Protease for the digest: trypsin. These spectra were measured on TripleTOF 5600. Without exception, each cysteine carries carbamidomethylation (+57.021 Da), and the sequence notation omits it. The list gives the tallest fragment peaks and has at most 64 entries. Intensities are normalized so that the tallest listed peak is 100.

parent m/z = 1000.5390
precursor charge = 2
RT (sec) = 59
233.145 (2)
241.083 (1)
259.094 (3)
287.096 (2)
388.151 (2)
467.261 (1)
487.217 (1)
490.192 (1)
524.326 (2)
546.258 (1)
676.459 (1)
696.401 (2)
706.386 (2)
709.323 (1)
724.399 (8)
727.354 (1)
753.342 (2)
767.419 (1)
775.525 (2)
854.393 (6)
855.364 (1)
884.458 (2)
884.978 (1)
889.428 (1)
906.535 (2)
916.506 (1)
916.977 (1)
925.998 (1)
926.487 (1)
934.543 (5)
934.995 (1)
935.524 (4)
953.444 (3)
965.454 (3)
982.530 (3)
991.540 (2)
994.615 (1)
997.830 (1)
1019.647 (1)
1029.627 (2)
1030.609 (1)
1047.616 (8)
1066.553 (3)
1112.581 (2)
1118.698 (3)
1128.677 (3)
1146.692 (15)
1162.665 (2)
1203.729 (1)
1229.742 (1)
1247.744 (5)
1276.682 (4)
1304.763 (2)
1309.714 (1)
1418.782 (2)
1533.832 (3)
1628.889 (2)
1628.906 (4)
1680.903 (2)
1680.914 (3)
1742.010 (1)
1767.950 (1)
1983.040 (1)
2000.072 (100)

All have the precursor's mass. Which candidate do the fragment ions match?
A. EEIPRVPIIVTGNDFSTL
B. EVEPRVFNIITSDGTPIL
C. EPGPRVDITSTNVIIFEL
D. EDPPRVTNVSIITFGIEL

Pick A, EEIPRVPIIVTGNDFSTL. Matched b and y ions: 21 for A, 2 for B, 1 for C and 1 for D.

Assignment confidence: 0.99
Fragment matches: 753.34: y7, 854.39: y8 +T, 953.44: y9 +V, 1066.55: y10 +I, 1276.68: y12 +PI, 1628.91: y15 +PRV, 1742.01: y16 +I, 259.09: b2 +EE, 724.40: b6, 934.54: b8 +PI, 1047.62: b9 +I, 1146.69: b10 +V, 1247.74: b11 +T, 1304.76: b12 +G, 1418.78: b13 +N, 1533.83: b14 +D, 767.42: b14++, 1680.90: b15 +F, 1767.95: b16 +S, 884.46: b16++, 935.00: b17++ +T, 241.08: b2-H2O, 706.39: b6-H2O, 1029.63: b9-H2O, 1030.61: b9-NH3, 1128.68: b10-H2O, 1229.74: b11-H2O, 926.00: b17-H2O++, 926.49: b17-NH3++, 1118.70: a10, 991.54: p-H2O++, 2000.07: p, 388.15: int. TGND